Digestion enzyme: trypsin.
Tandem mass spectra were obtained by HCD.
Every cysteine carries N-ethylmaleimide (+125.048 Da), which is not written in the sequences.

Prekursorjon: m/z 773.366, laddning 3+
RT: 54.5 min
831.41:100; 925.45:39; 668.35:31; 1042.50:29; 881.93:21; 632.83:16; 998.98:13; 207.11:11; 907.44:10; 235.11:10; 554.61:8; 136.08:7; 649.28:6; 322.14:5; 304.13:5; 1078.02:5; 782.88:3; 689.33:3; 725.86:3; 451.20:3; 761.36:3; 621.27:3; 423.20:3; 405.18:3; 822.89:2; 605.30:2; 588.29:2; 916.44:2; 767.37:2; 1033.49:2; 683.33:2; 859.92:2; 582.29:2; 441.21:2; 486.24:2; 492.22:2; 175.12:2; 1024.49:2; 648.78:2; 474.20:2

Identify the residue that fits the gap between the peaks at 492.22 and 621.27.
The spacing comes out at 129.05. That corresponds to glutamate (E), residue mass 129.04.

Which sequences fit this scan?
- YASFSTPNDAPPVPRPEMGER (confidence 99%)

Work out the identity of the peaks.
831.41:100 y15++; 925.45:39 y17++; 668.35:31 y12++; 1042.50:29 y19++; 881.93:21 y16++; 632.83:16 y11++; 998.98:13 y18++; 207.11:11 a2; 907.44:10 none; 235.11:10 b2; 554.61:8 none; 136.08:7 imm. Y; 649.28:6 none; 322.14:5 b3; 304.13:5 b3-H2O; 1078.02:5 y20++; 782.88:3 y14++; 689.33:3 none; 725.86:3 y13++; 451.20:3 b4-H2O; 761.36:3 none; 621.27:3 y5; 423.20:3 none; 405.18:3 none; 822.89:2 y15-NH3++; 605.30:2 none; 588.29:2 none; 916.44:2 y17-H2O++; 767.37:2 p-H2O+++; 1033.49:2 y19-H2O++; 683.33:2 none; 859.92:2 none; 582.29:2 none; 441.21:2 none; 486.24:2 y8++; 492.22:2 y4; 175.12:2 y1; 1024.49:2 none; 648.78:2 none; 474.20:2 none

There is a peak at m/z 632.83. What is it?
What appears at m/z 632.83 is y11++, namely the last 11 residues (PPVPRPEMGER), charge 2+.

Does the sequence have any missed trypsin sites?
Zero missed sites.

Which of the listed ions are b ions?
b2 and b3.

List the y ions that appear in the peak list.
y1, y4, y5, y8, y11, y12, y13, y14, y15, y16, y17, y18, y19 and y20.